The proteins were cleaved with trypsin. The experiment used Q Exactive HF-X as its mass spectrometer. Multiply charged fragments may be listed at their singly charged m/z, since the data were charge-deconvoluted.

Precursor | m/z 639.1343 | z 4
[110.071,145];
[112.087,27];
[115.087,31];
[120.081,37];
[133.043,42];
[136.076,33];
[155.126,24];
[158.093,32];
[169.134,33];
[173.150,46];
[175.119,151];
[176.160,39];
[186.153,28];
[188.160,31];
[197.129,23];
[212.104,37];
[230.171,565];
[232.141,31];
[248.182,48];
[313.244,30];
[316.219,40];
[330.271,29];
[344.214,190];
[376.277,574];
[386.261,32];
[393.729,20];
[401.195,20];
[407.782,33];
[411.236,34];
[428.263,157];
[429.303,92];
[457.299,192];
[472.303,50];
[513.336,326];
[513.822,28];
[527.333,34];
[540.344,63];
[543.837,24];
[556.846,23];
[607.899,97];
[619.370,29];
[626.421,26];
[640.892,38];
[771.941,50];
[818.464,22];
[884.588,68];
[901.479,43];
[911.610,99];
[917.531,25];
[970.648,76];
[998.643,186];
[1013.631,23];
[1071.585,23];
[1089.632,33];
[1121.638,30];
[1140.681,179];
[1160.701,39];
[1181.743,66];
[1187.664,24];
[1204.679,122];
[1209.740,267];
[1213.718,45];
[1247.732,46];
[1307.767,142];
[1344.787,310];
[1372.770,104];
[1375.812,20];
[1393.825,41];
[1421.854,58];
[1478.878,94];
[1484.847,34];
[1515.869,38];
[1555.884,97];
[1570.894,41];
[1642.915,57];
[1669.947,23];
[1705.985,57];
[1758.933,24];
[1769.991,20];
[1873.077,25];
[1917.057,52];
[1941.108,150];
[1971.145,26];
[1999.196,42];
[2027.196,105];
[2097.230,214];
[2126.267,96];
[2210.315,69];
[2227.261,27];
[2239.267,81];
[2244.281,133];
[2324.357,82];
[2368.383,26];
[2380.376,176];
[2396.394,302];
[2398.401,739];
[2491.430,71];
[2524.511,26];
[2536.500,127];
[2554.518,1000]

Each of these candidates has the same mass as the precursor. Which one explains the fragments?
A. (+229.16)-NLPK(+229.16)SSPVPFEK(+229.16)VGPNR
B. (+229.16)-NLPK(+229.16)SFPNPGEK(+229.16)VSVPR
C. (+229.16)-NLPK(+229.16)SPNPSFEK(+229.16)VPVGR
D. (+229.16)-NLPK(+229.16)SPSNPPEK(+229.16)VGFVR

Pick C, (+229.16)-NLPK(+229.16)SPNPSFEK(+229.16)VPVGR.

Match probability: 99%
Assignments:
112.087: immonium R-17
120.081: immonium F
158.093: y1-17
175.119: y1
230.171: cleaved tag
232.141: y2
316.219: a1
344.214: b1
411.236: y4-17
428.263: y4
429.303: a2
457.299: b2
527.333: y5
818.464: PSFEK(+229.16) internal
884.588: y6
911.610: b4
917.531: PSFEK(+229.16)V internal
970.648: a5
998.643: b5
1013.631: y7
1160.701: y8
1181.743: a7
1209.740: b7
1247.732: y9
1344.787: y10
1375.812: b9-18
1393.825: b9
1555.884: y12
1642.915: y13
1669.947: b11
1999.196: a12
2027.196: b12
2097.230: y15
2126.267: b13
2210.315: y16